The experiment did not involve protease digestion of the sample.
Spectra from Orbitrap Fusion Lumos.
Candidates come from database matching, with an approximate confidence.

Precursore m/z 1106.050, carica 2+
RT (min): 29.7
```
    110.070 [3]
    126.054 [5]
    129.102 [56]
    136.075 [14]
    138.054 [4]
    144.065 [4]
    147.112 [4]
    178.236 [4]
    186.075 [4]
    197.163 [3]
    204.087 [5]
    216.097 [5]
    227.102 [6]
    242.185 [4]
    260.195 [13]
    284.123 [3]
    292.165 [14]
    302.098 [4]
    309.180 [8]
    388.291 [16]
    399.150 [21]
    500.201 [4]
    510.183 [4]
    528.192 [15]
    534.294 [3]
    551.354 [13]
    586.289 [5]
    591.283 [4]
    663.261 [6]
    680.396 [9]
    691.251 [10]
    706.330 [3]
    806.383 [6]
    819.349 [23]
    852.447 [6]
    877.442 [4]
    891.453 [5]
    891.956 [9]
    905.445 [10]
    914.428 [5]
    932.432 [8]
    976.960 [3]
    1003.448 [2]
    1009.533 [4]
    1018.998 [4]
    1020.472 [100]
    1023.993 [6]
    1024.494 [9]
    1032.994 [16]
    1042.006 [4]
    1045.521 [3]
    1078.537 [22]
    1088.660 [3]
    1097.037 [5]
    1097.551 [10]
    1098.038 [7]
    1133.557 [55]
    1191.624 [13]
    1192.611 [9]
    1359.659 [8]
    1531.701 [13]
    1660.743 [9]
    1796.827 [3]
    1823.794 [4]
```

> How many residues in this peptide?
Residue count: 20.

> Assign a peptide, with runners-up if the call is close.
SGAVDRGYVDIPEGDEYKLK (99%)

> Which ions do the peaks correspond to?
* 147.112 = y1
* 260.195 = y2
* 388.291 = y3
* 551.354 = y4
* 680.396 = y5
* 852.447 = y7
* 1078.537 = y9
* 1191.624 = y10
* 891.453 = y15^2+
* 216.097 = b3
* 586.289 = b6
* 806.383 = b8
* 905.445 = b9
* 1020.472 = b10
* 1133.557 = b11
* 1359.659 = b13
* 1531.701 = b15
* 1660.743 = b16
* 1823.794 = b17
* 1032.994 = b19^2+
* 129.102 = y1-H2O
* 242.185 = y2-H2O
* 1003.448 = b10-NH3
* 1023.993 = b19-H2O^2+
* 1097.037 = precursor-H2O^2+
* 227.102 = internal-PE
* 284.123 = internal-PEG
* 292.165 = internal-YK
* 302.098 = internal-EGD
* 399.150 = internal-PEGD
* 528.192 = internal-PEGDE
* 534.294 = internal-EYKL
* 691.251 = internal-PEGDEY
* 136.075 = immonium Y
* 891.956 = y15^2+ 13C
* 1024.494 = b19-H2O^2+ 13C